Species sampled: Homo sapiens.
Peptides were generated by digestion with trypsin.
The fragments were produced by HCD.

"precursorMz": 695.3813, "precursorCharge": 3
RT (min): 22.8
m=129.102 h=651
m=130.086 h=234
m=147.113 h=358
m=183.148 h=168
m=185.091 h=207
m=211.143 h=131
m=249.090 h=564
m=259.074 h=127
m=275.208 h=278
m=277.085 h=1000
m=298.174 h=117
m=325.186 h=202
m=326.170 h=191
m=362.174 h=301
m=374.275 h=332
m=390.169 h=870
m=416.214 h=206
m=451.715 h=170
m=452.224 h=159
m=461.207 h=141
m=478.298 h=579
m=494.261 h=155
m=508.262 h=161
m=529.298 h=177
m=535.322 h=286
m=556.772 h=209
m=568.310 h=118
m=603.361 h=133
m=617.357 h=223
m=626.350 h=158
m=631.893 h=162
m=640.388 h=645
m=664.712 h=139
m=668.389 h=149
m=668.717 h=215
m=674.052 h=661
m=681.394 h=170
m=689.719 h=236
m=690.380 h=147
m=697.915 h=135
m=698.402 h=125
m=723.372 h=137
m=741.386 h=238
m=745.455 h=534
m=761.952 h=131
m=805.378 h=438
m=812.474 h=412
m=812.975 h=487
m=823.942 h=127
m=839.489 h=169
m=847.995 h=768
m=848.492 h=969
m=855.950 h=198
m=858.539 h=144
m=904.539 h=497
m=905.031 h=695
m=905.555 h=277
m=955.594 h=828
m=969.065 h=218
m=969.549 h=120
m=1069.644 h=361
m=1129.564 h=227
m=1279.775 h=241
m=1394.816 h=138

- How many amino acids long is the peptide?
  18 amino acid residues.

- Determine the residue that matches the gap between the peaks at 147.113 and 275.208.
  Gap of 128.095 observed, consistent with residue mass 128.095 for lysine (K).

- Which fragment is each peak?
  y1-H2O	129.102
y1-NH3	130.086
y1	147.113
internal PL-CO	183.148
internal PL	211.143
a2	249.090
b2-H2O	259.074
y2	275.208
b2	277.085
internal PLN	325.186
b3-CH4SO	326.170
a3	362.174
y3	374.275
b3	390.169
internal ATKD	416.214
b8 2+	451.715
b4	461.207
y8 2+	478.298
b9 2+	508.262
y9 2+	535.322
b10-NH3 2+	556.772
y16 3+	603.361
y5	617.357
b6-CH4SO	626.350
y11 2+	640.388
p-CH4SO 3+	674.052
internal PIKQDV	681.394
p-NH3 3+	689.719
y12 2+	697.915
y6	745.455
y13 2+	761.952
b7	805.378
y14 2+	812.474
y14 2+ iso1	812.975
y15-NH3 2+	839.489
y15 2+	847.995
y15 2+ iso1	848.492
b15 2+	855.950
y7	858.539
y16 2+	904.539
y8	955.594
y17 2+	969.065
y9	1069.644
b10	1129.564
y11	1279.775
y12	1394.816

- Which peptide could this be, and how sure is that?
  M[Oxidation]EIATKDPLNPIKQDVKK
Certainty: high